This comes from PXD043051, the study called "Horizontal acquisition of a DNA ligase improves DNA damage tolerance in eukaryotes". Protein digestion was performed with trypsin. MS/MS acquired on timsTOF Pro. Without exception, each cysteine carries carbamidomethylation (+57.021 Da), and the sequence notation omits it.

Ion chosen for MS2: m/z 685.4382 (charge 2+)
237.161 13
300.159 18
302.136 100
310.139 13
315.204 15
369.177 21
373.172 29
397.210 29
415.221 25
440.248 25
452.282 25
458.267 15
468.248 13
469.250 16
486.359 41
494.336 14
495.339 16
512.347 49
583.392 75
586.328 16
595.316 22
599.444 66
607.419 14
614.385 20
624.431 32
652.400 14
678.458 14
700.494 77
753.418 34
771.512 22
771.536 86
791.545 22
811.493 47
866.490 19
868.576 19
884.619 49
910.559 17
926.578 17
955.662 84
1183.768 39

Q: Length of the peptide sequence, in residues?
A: Residues: 13.

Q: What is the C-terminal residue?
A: K = lysine.

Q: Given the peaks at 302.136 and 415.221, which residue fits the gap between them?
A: For a gap of 113.085, the match is leucine or isoleucine (L/I), with residue mass 113.084.

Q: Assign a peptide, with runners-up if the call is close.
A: SVDLALATILILK
Confidence in the match: 0.99
Also possible: none found

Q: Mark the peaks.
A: y4 486.359; y5 599.444; y6 700.494; y7 771.536; y8 884.619; y9 955.662; y11 1183.768; b3 302.136; b4 415.221; y11-H2O^2+ 583.392; b4-H2O 397.210; b5-H2O 468.248; b8-H2O 753.418; b9-H2O 866.490